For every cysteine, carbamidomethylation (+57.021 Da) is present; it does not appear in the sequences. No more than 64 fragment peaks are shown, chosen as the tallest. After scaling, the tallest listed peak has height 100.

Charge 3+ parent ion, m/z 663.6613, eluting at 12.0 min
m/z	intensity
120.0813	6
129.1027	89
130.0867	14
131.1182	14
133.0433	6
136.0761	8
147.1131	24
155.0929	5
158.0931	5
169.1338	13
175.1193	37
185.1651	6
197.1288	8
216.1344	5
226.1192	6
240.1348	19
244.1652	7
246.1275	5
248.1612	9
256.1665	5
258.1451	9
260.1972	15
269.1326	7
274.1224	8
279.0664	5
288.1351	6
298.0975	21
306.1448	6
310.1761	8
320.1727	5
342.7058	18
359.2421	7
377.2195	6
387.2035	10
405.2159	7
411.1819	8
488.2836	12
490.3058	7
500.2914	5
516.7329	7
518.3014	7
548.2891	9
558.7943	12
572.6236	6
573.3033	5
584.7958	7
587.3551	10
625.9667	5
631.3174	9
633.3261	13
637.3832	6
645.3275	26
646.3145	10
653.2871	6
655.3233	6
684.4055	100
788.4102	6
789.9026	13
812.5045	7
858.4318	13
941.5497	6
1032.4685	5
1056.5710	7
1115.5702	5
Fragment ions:
ion	m/z
y1	175.1193
y3	359.2421
y4	488.2836
y5	587.3551
y6	684.4055
y6++	342.7058
y7	812.5045
y8	941.5497
y9	1056.5710
y13++	789.9026
y14++	858.4318
y14+++	572.6236
y15+++	625.9667
b2	274.1224
b3	411.1819
b10++	653.2871
y1-NH3	158.0931
a2	246.1275
Imm-F	120.0813
Imm-C(cam)	133.0433
Call: ICHCFSKDEKPVEAIR
Certainty: very strong
Next best: none
Mods: only the fixed ones | Theoretical neutral mass: 1987.9608 Da | Precursor error: +0.6 ppm | Matched intensity: 37% | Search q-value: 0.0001 | Protein: DnaJ homolog subfamily C member 3 (DNAJC3, Q13217) | Protein positions: 312-327 | Neutral mass: 1987.962 Da | Order not shown by the fragments: C4-K7, A14-I15

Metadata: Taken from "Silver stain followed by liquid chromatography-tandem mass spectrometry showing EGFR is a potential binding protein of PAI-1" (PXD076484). Sample from Homo sapiens. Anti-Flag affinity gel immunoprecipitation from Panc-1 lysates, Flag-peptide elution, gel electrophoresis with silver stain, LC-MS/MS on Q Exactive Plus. Digest: trypsin. The measurements used Q Exactive Plus as the mass spectrometer and HCD for fragmentation.